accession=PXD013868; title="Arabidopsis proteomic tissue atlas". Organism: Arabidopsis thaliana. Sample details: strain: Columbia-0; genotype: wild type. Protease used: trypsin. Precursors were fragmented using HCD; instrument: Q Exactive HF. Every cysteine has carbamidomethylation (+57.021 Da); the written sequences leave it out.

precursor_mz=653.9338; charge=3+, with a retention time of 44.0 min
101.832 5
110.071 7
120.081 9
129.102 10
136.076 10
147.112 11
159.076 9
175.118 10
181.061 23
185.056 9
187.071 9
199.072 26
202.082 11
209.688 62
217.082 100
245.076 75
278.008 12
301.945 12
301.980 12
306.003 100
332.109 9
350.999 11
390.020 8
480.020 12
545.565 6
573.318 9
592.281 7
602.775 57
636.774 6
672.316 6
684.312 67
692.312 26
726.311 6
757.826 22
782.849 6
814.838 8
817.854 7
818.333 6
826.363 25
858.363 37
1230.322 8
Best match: DESNM(ox)YGGSEWDQNRR, fairly high
Modifications: oxidation on M5; Theoretical neutral mass: 1958.7813 Da; Explained intensity: 51%; Bond coverage: 7 of 15; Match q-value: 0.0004; Observed mass: 1958.780 Da; Residues the ladder does not order: D1-E2, G7-D12, Q13-R15
Peak labels: 136.076 (immonium Y), 175.118 (y(1)), 202.082 (SN internal), 217.082 (a(2)), 245.076 (b(2)), 332.109 (b(3)), 573.318 (y(4)), 602.775 (y(10)++), 684.312 (y(11)++), 757.826 (y(12)++), 782.849 (y(13)-CH4SO++), 814.838 (y(13)++), 826.363 (y(14)-CH4SO++), 858.363 (y(14)++)